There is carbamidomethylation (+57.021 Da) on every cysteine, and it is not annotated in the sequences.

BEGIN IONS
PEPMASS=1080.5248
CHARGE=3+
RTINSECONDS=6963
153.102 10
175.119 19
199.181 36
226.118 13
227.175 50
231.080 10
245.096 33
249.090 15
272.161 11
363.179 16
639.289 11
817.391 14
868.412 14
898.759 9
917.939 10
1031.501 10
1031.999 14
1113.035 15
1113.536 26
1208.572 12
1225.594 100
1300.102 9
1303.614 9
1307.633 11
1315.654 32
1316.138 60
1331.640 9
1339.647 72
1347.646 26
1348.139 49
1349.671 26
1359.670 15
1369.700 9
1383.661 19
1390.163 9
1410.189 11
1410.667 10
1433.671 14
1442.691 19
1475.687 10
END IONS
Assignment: LLM[Oxidation]TSPMPQYNLVGTGAPRDELAEFEGMR
Estimated probability: 0.85
Close rivals: none of these 0.15
Mods: oxidation on M3; Molecular formula: C140H223N37O45S3; Monoisotopic mass: 3238.5461 Da; Share of listed intensity explained: 52%
Assignments: 175.119 y1, 363.179 y3, 639.289 y5, 868.412 y16++, 917.939 y17++, 1031.501 y19++, 1113.035 y20++, 1225.594 y22++, 1339.647 y24++, 1433.671 y26++, 227.175 b2, 199.181 a2, 226.118 int PQ, 231.080 int M[Oxidation]T-H2O, 249.090 int M[Oxidation]T, 1031.999 y19++ isotope, 1113.536 y20++ isotope

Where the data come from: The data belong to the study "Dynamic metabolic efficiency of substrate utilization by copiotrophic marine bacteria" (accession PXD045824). The study's record names Alteromonas macleodii and Ruegeria pomeroyi DSS-3. Experimental condition: strain: DSS-3; material: cells; medium: glucose + acetate. The digest was prepared with trypsin. MS used: Orbitrap Fusion.